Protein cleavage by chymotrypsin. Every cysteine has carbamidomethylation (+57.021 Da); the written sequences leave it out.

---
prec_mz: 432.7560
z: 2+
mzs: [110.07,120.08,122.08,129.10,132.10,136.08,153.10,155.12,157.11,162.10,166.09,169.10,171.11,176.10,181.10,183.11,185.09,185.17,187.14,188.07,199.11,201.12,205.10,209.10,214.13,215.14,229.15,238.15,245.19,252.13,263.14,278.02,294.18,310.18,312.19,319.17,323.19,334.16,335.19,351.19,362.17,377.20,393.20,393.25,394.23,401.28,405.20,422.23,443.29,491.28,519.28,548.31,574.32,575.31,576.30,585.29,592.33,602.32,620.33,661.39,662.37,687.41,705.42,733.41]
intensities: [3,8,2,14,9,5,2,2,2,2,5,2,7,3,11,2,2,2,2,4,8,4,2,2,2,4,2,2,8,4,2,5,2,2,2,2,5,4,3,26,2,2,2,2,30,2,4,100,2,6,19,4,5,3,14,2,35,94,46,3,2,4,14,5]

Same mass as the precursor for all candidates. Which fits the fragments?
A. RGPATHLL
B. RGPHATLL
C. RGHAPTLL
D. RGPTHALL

C
b and y ions matched in the spectrum: 5 for A, 6 for B, 9 for C and 5 for D.

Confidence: near certain
Explained peaks: 110.07: imm H, 132.10: y1, 169.10: internal AP, 171.11: internal PT-CO, 181.10: internal PT-H2O, 187.14: internal TL-CO, 199.11: internal PT, 209.10: internal HA, 214.13: b2, 215.14: internal TL, 245.19: y2, 294.18: internal PTL-H2O, 312.19: internal PTL, 323.19: a3, 334.16: b3-NH3, 351.19: b3, 394.23: a4, 405.20: b4-NH3, 422.23: b4, 443.29: y4, 491.28: a5, 519.28: b5, 592.33: a6, 602.32: b6-H2O, 620.33: b6, 705.42: a7, 733.41: b7